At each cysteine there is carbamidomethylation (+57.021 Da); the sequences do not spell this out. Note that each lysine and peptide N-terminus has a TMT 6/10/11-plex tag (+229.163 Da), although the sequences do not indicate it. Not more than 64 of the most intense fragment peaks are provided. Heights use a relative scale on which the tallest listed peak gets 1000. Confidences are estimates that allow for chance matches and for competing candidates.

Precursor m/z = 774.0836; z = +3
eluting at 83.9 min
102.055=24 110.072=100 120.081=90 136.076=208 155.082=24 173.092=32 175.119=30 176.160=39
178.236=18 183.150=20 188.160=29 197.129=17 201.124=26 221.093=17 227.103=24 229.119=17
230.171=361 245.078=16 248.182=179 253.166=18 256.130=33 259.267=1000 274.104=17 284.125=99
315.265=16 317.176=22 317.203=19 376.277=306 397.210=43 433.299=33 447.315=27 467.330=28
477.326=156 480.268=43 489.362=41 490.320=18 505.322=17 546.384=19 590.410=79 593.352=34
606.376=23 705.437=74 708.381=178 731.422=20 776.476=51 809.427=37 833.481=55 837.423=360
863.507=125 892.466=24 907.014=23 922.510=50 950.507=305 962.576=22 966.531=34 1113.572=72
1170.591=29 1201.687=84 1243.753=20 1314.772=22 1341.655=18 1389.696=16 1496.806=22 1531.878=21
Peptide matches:
  SYLDELYGTSVSADLTK 0.99
Modified residues: only the fixed ones
Elemental formula: C98[13C]8H168N20[15N]2O35
Precursor mass error: +1.6 ppm
Intensity explained: 52%
Cleavages seen: 15 of 16
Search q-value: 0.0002
Protein's organism: Bacillus subtilis
Fragment ions: 376.277 is y_1, 477.326 is y_2, 590.410 is y_3, 705.437 is y_4, 776.476 is y_5, 863.507 is y_6, 962.576 is y_7, 317.203 is b_1, 480.268 is b_2, 593.352 is b_3, 708.381 is b_4, 837.423 is b_5, 950.507 is b_6, 1113.572 is b_7, 1170.591 is b_8, 809.427 is a_5, 922.510 is a_6, 201.124 is internal LD-28, 221.093 is internal YG, 229.119 is internal LD, 245.078 is internal DE, 274.104 is internal SAD, 102.055 is Imm-E, 136.076 is Imm-Y, 230.171 is intact tag

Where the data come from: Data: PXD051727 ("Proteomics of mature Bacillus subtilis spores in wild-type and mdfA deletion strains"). Source organism: Bacillus subtilis PY79. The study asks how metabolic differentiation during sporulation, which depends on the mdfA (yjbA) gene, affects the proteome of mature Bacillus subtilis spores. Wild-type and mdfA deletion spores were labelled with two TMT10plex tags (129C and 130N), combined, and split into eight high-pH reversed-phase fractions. The sample: strain: PY79; material: mature spores; extract: high pH reversed-phase peptide fraction; fraction: 4. Digest: trypsin. The experiment used Orbitrap Fusion as its mass spectrometer.